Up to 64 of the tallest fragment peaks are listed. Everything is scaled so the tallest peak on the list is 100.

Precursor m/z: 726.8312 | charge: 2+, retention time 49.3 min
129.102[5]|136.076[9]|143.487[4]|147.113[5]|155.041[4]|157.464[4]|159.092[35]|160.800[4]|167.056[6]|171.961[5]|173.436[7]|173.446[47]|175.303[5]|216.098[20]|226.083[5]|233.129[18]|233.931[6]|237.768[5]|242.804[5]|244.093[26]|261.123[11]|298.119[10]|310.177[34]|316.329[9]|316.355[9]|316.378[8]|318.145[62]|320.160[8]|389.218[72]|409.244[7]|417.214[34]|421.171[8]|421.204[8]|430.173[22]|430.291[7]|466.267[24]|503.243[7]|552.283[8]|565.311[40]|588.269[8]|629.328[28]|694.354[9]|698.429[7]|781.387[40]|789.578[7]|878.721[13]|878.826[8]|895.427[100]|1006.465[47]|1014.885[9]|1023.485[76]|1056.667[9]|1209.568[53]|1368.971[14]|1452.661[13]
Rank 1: NEWQNSESGRVF
Conf.: confident
Mods: none
Formula: C62H89N19O22
Calculated monoisotopic mass: 1451.6430 Da
Mass error: +3.4 ppm
Intensity explained: 47%
Cleavages seen: 6 of 11
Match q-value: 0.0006
Species: Homo sapiens
Precursor neutral mass: 1451.648 Da
Order taken from the database: N1-E2, S8-F12
Ions assigned: imm(W) at 159.092, a2 at 216.098, b2-H2O at 226.083, b2 at 244.093, b3 at 430.173, y9-H2O²⁺ at 503.243, y5 at 565.311, y6 at 694.354, y7 at 781.387, y8 at 895.427, y9-NH3 at 1006.465, y9 at 1023.485, y10 at 1209.568, prec at 1452.661

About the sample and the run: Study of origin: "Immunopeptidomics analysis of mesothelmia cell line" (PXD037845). This one is from Homo sapiens. Enzyme: none (no digestion step). Acquired on Orbitrap Fusion.